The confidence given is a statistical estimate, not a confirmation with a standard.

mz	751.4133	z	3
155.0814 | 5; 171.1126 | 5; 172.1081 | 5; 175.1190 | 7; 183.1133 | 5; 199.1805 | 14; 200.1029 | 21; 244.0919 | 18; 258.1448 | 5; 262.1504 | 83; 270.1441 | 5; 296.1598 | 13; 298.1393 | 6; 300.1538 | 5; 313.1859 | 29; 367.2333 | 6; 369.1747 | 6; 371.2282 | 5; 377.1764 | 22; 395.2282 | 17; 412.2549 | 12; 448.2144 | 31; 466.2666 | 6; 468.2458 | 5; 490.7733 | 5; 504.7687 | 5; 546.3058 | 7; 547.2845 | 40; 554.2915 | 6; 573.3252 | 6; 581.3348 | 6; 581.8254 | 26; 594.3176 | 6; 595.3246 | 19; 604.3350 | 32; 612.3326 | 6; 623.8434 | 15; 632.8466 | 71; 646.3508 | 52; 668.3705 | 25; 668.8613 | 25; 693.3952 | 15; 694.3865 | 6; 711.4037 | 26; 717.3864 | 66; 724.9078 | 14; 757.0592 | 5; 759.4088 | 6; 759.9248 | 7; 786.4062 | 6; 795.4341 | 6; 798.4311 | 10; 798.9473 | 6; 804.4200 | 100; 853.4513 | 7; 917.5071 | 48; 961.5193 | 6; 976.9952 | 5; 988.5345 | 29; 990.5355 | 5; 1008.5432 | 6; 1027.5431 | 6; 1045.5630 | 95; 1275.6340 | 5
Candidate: QAIVAEVSE[Dehydrated]VAKGALSAVVADSR (40%); else QAIVAEVS[Dehydrated]EVAKGALSAVVADSR (5%); else anything else (55%)
Too few site-determining ions to place the modification firmly.
Neutral mass: 2251.218 Da
Ion assignments for the first candidate:
171.1126: int. VA
172.1081: a(2)
175.1190: y(1)
200.1029: b(2)
258.1448: int. SAV
262.1504: y(2)
296.1598: b(3)-NH3
298.1393: int. VSE[Dehydrated]
300.1538: int. VAE
313.1859: b(3)
369.1747: int. SE[Dehydrated]VA
371.2282: int. LSAV
377.1764: y(3)
395.2282: b(4)-NH3
412.2549: b(4)
448.2144: y(4)
466.2666: b(5)-NH3
547.2845: y(5)
594.3176: b(6)-H2O
595.3246: b(12)-H2O^2
604.3350: b(12)^2
612.3326: b(6)
623.8434: b(13)-H2O^2
632.8466: b(13)^2
646.3508: y(6)
668.3705: b(14)^2
693.3952: b(7)-H2O
711.4037: b(7)
717.3864: y(7)
724.9078: b(15)^2
759.4088: b(16)-H2O^2
786.4062: y(8)-H2O
795.4341: b(17)-NH3^2
798.4311: b(8)
804.4200: y(8)
917.5071: y(9)
961.5193: y(20)-H2O^2
988.5345: y(10)
990.5355: b(10)-H2O
1008.5432: b(10)
1027.5431: y(11)-H2O
1045.5630: y(11)

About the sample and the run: Recorded for this sample: method: data-dependent acquisition. Digestion: trypsin. Peptides were fragmented with HCD.